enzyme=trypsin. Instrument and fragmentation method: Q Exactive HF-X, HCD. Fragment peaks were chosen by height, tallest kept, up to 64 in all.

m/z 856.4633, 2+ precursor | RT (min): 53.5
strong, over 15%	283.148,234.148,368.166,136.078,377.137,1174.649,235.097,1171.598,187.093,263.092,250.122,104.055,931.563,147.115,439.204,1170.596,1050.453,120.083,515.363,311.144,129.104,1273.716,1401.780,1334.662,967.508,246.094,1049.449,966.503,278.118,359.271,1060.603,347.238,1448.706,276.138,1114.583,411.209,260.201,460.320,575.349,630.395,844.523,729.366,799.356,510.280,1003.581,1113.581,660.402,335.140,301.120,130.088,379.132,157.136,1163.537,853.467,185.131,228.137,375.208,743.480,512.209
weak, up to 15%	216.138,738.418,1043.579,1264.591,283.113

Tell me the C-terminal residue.
K (lysine).

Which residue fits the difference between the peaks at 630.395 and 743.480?
It works out to 113.085, which fits leucine or isoleucine (L/I) (residue mass 113.084).

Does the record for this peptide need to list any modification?
No, nothing to report.

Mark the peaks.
[(147.115, "y1"), (260.201, "y2"), (359.271, "y3"), (515.363, "y5"), (630.395, "y6"), (743.480, "y7"), (844.523, "y8"), (931.563, "y9"), (1060.603, "y10"), (1174.649, "y11"), (1273.716, "y12"), (1401.780, "y14"), (311.144, "b2"), (368.166, "b3"), (439.204, "b4"), (129.104, "y1-H2O"), (130.088, "y1-NH3"), (1043.579, "y10-NH3"), (283.148, "a2"), (411.209, "a4"), (228.137, "int GAV"), (276.138, "int FGA"), (375.208, "int FGAV"), (120.083, "F immonium"), (136.078, "Y immonium")]

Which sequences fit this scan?
1. YFGAVNESTIDGVVIK - 99%
Likely also present: MMNYGFNNYDLISK, charge 2, m/z 855.40; its peaks: y2 234.148, b2 263.092, b3 377.137, y4 460.320, y5 575.349, y6 738.418, y8 966.503, y9 1113.581, y10 1170.596